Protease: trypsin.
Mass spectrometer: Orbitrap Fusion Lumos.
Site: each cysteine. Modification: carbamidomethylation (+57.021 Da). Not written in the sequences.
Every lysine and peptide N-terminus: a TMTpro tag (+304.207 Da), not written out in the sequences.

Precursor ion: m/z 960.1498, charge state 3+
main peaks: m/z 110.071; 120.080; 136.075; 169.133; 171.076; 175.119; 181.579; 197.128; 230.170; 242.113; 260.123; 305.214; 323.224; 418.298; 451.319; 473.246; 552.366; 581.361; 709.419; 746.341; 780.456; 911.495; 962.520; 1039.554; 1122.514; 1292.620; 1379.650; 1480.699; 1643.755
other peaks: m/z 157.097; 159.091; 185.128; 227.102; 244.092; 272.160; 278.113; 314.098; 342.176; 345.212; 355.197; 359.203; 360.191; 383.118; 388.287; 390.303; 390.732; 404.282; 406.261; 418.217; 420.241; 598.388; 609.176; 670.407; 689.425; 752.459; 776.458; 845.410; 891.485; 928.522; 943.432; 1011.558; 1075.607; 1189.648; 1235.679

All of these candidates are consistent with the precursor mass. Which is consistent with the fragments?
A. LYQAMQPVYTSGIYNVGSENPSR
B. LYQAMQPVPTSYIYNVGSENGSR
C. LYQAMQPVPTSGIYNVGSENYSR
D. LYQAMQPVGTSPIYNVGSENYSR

A.

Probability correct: 99%
Interpreted peaks: imm Y (136.08), internal VG (157.10), internal PV-CO (169.13), y1 (175.12), internal PV (197.13), internal EN (244.09), internal YN (278.11), whole tag (305.21), y3-NH3 (342.18), y3 (359.20), internal PVY (360.19), a1 (390.30), b1 (418.30), y4 (473.25), b2 (581.36), b3 (709.42), y7 (746.34), a4 (752.46), b4 (780.46), y8 (845.41), b5 (911.50), a6 (1011.56), b6 (1039.55), y10 (1122.51), b8 (1235.68), y12 (1292.62), y13 (1379.65), y14 (1480.70), y15 (1643.76)